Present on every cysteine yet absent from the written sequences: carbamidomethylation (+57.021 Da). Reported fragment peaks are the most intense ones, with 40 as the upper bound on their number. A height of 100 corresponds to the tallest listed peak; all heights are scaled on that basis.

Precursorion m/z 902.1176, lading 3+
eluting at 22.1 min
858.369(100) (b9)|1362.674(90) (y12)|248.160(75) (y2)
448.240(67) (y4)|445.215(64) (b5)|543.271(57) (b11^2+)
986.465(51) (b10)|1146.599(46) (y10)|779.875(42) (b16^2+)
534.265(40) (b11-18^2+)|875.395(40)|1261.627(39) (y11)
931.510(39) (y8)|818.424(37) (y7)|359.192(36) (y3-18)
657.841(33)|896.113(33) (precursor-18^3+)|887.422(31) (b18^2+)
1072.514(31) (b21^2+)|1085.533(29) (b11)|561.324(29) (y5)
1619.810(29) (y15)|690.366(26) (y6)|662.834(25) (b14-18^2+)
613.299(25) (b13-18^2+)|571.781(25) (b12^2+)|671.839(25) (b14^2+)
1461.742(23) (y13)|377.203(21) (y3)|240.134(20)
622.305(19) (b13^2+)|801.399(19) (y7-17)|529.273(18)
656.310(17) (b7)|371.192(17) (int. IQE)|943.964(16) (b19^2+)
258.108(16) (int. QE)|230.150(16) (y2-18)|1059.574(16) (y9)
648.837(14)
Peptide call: SGSGRPNSDKVGTVTDSQIQEIAETK (prob. 99%)
PTMs: none
Monoisotopic mass: 2703.3311 Da
Precursor mass error: -0.1 ppm
Bonds covered: 18 of 25
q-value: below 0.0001
Stretches of unproven order: S1-R5, P6-N7, S8-D9, T25-K26

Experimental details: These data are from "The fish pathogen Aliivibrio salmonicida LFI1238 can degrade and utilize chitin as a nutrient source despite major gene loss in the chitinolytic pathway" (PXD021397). The sample under study is from Aliivibrio salmonicida LFI1238. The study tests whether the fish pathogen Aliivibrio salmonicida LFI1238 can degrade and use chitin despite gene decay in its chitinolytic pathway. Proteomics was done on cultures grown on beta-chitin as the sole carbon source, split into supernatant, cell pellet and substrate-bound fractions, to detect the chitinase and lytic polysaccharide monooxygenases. Sample conditions: strain: LFI1238; medium: minimal medium with 1% beta-chitin as sole carbon source; time: mid-exponential phase. The digest was prepared with trypsin. The instrument was Q Exactive, and the fragmentation method was HCD.